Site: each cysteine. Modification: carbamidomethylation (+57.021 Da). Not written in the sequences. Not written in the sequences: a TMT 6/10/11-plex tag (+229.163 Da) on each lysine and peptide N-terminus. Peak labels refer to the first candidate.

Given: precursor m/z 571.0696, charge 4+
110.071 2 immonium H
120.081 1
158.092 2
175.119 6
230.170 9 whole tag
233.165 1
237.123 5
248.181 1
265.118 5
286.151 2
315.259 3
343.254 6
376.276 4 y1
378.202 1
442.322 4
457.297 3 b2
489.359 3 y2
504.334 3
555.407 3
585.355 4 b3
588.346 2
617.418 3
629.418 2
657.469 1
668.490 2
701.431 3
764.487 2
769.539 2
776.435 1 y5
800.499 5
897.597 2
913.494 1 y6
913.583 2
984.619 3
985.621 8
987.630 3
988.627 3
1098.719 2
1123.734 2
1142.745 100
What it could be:
1. VQQLQISVDQHGDN(deam)LK (0.80)
Observed mass: 2280.249 Da

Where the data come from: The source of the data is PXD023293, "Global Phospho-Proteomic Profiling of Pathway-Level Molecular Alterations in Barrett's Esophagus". Source organism: Homo sapiens. Conditions of this sample: material: esophageal biopsy; multiplexed: Barrett's esophagus, paired adjacent normal and non-Barrett's control biopsies. For digestion, trypsin was used. Instrument: Q Exactive HF-X. Fragments with a clear isotope pattern were recalculated as singly charged ions.